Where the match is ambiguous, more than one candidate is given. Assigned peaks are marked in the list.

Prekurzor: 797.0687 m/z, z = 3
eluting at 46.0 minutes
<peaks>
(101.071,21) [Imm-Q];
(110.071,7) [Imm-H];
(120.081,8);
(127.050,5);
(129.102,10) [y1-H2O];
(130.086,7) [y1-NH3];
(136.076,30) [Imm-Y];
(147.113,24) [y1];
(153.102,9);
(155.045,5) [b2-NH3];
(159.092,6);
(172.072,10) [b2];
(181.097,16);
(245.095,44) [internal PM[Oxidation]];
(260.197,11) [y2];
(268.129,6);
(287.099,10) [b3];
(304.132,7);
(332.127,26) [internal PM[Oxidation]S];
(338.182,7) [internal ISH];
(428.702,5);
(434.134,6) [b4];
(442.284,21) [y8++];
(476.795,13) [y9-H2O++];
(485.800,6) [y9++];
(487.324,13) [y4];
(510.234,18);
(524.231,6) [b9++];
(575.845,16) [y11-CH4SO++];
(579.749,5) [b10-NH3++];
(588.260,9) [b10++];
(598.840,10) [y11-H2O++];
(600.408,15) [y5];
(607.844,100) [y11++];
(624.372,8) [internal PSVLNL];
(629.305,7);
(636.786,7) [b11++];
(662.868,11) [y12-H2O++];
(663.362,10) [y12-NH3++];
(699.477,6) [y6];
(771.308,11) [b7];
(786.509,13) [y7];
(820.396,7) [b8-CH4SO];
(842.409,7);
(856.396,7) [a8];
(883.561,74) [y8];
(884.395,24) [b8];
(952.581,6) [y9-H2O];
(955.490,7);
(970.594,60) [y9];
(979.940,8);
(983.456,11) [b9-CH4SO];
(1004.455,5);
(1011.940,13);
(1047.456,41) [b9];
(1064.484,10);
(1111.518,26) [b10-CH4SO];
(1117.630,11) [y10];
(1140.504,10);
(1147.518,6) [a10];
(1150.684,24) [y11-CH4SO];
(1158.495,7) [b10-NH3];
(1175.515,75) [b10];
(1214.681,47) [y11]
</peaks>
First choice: GNDM[Oxidation]ISHLYQPM[Oxidation]SPSVLNLIK
Est. probability: 99%
Chemical formula: C104H169N27O33S2
Calculated monoisotopic mass: 2388.1818 Da
Backbone bonds with an ion: 16 of 20
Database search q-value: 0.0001
Residues whose order the peaks leave open: G1-N2, I5-H7, N18-L19

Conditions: Protease: trypsin. Recorded with HCD fragmentation (instrument: Orbitrap Exploris 480).